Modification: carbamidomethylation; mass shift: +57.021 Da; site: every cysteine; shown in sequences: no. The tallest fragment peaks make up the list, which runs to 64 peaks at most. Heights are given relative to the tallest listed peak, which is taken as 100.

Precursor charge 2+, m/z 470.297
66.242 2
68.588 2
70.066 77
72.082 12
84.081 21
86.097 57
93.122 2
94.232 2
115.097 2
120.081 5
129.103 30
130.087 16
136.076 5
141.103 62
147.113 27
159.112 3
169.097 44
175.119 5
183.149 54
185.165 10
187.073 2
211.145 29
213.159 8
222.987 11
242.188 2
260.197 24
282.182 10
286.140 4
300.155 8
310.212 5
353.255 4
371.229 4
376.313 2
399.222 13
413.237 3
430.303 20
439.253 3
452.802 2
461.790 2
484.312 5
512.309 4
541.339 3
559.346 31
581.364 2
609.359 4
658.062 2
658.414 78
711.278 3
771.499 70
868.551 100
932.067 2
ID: APILALVDK, probability 90%
Chemical formula: C44H78N10O12; Theoretical neutral mass: 938.5801 Da; Share of listed intensity explained: 80%; Bonds covered: 4 of 8; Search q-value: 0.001; Order not shown by the fragments: L4-D8
Assignments: 70.066 immonium P | 72.082 immonium V | 84.081 immonium K-NH3 | 86.097 immonium L/I | 129.103 y1-H2O | 130.087 y1-NH3 | 141.103 a2 | 147.113 y1 | 169.097 b2 | 183.149 internal PI-CO | 185.165 internal LV-CO | 211.145 internal PI | 213.159 internal LV | 282.182 b3 | 399.222 internal ALVD | 461.790 prec-NH3++ | 658.414 y6 | 771.499 y7 | 868.551 y8

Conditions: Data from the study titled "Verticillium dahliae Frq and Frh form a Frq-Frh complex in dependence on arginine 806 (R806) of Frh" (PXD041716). This one is from Verticillium dahliae JR2. Experimental condition: strain: JR2; material: mycelium; medium: simulated xylem medium; time: 2 days; extract: GFP pull-down eluate. Protein cleavage by trypsin. Recorded on Q Exactive HF. Multiply charged fragments may be listed at their singly charged m/z, since the data were charge-deconvoluted.